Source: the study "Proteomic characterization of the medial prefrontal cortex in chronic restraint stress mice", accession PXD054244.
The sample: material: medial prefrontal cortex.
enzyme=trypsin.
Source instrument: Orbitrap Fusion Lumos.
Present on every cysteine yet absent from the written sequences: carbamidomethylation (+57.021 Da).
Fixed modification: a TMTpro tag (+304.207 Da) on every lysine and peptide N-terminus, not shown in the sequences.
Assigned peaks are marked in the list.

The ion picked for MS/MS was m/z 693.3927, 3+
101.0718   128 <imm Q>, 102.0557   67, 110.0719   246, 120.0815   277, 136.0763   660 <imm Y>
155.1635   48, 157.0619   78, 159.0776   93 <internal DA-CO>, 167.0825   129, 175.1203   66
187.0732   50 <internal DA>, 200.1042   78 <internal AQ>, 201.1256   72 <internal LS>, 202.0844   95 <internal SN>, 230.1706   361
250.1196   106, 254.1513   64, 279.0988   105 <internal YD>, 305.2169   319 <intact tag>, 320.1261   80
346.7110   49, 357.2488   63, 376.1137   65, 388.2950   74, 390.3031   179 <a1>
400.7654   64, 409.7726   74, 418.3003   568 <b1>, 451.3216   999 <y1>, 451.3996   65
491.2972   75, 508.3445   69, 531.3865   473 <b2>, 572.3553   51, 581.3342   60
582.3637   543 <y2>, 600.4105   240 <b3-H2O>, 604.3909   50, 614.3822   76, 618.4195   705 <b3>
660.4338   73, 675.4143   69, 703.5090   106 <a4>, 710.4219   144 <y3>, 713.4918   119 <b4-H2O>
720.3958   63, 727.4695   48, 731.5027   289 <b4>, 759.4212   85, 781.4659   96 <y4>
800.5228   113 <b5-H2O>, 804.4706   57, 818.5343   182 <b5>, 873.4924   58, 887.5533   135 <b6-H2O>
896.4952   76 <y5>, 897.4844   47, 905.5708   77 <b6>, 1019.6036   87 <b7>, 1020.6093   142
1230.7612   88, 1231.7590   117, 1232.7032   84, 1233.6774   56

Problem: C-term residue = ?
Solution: Lysine, i.e. K.

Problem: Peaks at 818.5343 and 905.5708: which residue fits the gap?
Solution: Measured gap 87.0365 versus residue mass 87.0320: a match to serine (S).

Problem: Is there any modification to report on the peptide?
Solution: No, none.

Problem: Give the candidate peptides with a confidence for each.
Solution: LLSLSSNYDAQMK (near certain, 99%)

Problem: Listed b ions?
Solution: b1, b2, b3, b4, b5, b6 and b7.

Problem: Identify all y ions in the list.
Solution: y1, y2, y3, y4 and y5.

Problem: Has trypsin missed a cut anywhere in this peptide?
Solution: Zero.